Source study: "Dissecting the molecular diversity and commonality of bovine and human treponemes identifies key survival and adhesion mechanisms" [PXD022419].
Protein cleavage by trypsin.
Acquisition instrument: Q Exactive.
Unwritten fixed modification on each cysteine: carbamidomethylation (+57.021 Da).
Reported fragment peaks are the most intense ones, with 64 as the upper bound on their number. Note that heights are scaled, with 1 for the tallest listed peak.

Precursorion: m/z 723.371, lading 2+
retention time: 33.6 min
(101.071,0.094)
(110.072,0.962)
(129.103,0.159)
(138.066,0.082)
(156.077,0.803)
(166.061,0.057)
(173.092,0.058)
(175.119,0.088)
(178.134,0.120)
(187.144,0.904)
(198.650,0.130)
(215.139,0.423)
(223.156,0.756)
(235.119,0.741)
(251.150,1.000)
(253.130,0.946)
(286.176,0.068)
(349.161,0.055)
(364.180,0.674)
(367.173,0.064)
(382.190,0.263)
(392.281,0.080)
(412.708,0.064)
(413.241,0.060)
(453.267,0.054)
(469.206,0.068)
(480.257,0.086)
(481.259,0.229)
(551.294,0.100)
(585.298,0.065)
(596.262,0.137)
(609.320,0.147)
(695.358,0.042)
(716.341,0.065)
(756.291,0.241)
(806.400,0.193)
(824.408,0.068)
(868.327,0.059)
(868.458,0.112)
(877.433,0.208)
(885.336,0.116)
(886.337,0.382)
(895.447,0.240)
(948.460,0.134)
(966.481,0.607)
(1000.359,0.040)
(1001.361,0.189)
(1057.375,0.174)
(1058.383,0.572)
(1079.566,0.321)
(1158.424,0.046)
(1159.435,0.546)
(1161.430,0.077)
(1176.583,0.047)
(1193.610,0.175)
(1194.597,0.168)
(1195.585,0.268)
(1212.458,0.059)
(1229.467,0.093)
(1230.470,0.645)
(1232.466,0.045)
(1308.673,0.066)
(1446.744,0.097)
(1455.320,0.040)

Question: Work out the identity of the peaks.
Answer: {"y_1": 156.08, "y_2": 253.13, "y_3": 367.17, "y_4": 480.26, "y_5": 551.29, "y_11": 1195.59, "y_12": 1308.67, "b_2": 251.15, "b_3": 382.19, "b_4": 481.26, "b_5": 609.32, "b_7": 824.41, "b_7++": 412.71, "b_8": 895.45, "b_9": 966.48, "b_10": 1079.57, "b_11": 1193.61, "y_1-H2O": 138.07, "y_2-H2O": 235.12, "y_3-H2O": 349.16, "b_3-H2O": 364.18, "b_7-H2O": 806.40, "b_8-H2O": 877.43, "b_11-NH3": 1176.58, "a_2": 223.16, "a_4": 453.27, "internal-TA": 173.09, "imm(Q)": 101.07, "imm(H)": 110.07}

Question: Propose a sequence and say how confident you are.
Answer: {"HLMVQNTAALNPH": "confident, 99%"}

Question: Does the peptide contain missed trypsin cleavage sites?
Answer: Missed sites: 0.

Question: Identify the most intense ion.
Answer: That's b_2 at m/z 251.150, in other words the first 2 residues (HL), charge 1+.